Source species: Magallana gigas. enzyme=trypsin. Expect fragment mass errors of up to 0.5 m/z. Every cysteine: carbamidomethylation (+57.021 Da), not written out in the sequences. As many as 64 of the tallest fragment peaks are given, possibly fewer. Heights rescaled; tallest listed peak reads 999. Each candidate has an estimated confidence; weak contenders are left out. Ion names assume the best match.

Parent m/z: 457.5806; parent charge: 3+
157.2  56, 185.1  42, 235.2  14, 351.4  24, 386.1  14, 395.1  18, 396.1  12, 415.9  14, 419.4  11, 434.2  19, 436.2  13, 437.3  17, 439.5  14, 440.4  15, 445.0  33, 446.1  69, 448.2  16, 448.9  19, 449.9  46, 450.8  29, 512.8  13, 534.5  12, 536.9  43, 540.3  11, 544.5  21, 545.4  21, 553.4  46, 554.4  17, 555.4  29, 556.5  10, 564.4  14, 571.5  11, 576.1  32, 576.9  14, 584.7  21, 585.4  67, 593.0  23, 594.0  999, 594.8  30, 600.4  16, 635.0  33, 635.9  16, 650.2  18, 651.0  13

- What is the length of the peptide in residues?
  Residues: 12.

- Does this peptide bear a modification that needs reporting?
  No, there is none to report.

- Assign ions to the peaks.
  157.2 a(2), 185.1 b(2), 351.4 y(6)(2+), 536.9 y(9)(2+), 594.0 y(10)(2+)

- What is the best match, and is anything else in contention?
  * AINNQETPVKEK (confidence 99%)

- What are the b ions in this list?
  b2.